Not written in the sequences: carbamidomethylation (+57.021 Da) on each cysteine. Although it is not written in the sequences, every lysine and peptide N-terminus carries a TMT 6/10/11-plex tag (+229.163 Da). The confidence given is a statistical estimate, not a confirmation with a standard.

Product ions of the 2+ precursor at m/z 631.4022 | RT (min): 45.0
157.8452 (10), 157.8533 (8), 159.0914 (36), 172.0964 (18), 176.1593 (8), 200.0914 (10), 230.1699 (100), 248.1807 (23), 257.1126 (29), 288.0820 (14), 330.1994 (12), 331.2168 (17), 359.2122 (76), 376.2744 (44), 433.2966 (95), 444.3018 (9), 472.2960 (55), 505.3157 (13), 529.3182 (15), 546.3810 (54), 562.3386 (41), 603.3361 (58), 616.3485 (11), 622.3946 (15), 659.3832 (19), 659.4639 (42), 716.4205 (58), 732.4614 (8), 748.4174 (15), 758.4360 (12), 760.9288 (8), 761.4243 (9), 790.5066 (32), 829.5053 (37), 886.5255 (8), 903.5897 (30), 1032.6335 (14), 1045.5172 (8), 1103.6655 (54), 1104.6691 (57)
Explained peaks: y1 +K 376.2744 | y2 +G 433.2966 | y3 +I 546.3810 | y4 +L 659.4639 | y5 +M 790.5066 | y6 +L 903.5897 | b1 +E 359.2122 | b2 +L 472.2960 | b3 +M 603.3361 | b4 +L 716.4205 | b5 +I 829.5053 | b6 +G 886.5255 | a1 331.2168 | a2 444.3018 | parent-18^2 622.3946 | intact tag 230.1699
Peptide call: ELMLIGK [0.99]
PTMs: only the fixed ones | Chemical formula: C52[13C]8H106N10[15N]2O14S | Theoretical neutral mass: 1260.7881 Da | Mass error: +1.4 ppm | Backbone bonds with an ion: 6 of 6 | Neutral mass: 1260.790 Da | Residues the ladder does not order: none

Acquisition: The material is from Oceanidesulfovibrio marinus. Conditions of this sample: run type: fraction series; strain: CS1; material: cells. Protease used: trypsin. Instrument: Q Exactive Plus, HCD.